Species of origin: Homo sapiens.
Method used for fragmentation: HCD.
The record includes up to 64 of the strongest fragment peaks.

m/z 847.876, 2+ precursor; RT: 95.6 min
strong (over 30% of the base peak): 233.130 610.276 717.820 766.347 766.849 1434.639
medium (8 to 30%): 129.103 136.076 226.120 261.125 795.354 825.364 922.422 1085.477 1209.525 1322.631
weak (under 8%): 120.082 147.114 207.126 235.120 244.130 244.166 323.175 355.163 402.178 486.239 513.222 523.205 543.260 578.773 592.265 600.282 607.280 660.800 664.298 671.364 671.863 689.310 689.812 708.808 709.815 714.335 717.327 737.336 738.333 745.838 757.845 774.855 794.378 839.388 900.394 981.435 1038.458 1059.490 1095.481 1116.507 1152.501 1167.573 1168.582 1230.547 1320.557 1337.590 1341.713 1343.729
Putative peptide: YPPQGGGGWGQPHGGGW
Conf.: almost certain
Modifications: none
Bonds covered: 14 of 16
Species: Homo sapiens
Order not fixed by the main ion series: H13-G15
Assigned peaks:
y16++ 13C	766.85
y16++	766.35
y15+	1434.64
a2+	233.13
y6+	610.28
y15++	717.82
b2+	261.13
imm Y	136.08
y13+	1209.53
y8+	795.35
b11+	1085.48
internal PQ	226.12
y12+	1152.50
b4+	486.24
y16-NH3++	757.85
b9+	900.39
y14-NH3+	1320.56
y14+	1337.59
y10+	1038.46
y11+	1095.48
internal PH	235.12
internal PPQ	323.18
y5+	513.22
b15++	717.33
y7+	738.33
b5+	543.26
b16++	745.84
y9+	981.44
internal PH-CO	207.13
b15-NH3++	708.81
b6+	600.28